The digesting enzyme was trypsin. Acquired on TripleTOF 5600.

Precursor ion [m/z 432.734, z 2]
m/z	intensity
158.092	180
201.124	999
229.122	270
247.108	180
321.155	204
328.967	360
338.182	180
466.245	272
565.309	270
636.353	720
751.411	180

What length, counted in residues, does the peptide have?
Residue count: 7.

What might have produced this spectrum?
DLAVQYR
Confidence: very high

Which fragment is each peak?
158.092: y1-NH3; 201.124: a2; 229.122: b2; 321.155: y2-NH3; 338.182: y2; 466.245: y3; 565.309: y4; 636.353: y5